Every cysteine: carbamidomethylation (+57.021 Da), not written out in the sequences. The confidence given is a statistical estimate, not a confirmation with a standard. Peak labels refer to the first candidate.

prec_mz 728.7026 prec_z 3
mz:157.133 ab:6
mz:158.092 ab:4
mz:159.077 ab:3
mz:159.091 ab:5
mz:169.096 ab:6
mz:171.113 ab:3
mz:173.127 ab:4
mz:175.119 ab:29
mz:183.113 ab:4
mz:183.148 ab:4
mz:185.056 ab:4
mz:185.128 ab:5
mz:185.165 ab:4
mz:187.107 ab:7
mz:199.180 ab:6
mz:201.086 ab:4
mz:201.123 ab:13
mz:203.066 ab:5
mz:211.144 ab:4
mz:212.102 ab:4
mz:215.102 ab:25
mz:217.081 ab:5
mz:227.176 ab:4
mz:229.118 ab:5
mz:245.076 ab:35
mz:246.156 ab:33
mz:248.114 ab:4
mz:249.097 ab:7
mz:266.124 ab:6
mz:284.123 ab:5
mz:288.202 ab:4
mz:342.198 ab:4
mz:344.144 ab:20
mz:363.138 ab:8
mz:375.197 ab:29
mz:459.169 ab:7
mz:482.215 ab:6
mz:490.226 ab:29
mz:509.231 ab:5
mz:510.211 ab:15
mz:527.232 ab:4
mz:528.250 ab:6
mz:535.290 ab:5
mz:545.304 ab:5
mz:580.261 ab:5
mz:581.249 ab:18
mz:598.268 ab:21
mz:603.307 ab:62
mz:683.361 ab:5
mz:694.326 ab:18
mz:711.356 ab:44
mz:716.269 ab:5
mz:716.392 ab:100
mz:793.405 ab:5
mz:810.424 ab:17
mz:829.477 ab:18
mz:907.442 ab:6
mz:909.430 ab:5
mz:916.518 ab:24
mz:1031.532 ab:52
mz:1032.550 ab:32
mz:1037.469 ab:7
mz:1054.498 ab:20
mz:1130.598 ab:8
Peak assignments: int AI-CO 157.133, y1-NH3 158.092, int SI-CO 173.127, y1 175.119, int SI-H2O 183.113, int DS-H2O 185.056, int AI 185.128, int VD-CO 187.107, int IL-CO 199.180, int EA 201.086, int SI 201.123, int DS 203.066, int VD 215.102, int DE-CO 217.081, int IL 227.176, int EV 229.118, int DE 245.076, y2 246.156, b2-H2O 248.114, b2-NH3 249.097, b2 266.124, int VDE 344.144, b3-NH3 363.138, y3 375.197, int DEVD 459.169, y4 490.226, b4-H2O 509.231, b4-NH3 510.211, b4 527.232, b5-H2O 580.261, b5-NH3 581.249, b5 598.268, y5 603.307, a6 683.361, b6-NH3 694.326, b6 711.356, y6 716.392, b7-NH3 793.405, b7 810.424, y7 829.477, b8-H2O 907.442, y8 916.518, y9 1031.532, b9-NH3 1037.469, b9 1054.498, y10 1130.598
Call: QHNFAIVDEVDSILIDEAR [firm]
Chemical formula: C95H150N26O33
Calculated mass: 2183.0859 Da
Intensity explained: 87%
Bond coverage: 15 of 18
Source protein: Protein translocase subunit SecA 1 (secA1, Q5LWK0)
Neutral mass: 2183.086 Da

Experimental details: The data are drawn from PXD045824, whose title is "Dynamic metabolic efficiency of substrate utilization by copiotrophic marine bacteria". The study covers Alteromonas macleodii and Ruegeria pomeroyi DSS-3. Sample details: strain: DSS-3; material: cells; medium: acetate. Digest: trypsin. The measurements were made on Orbitrap Fusion.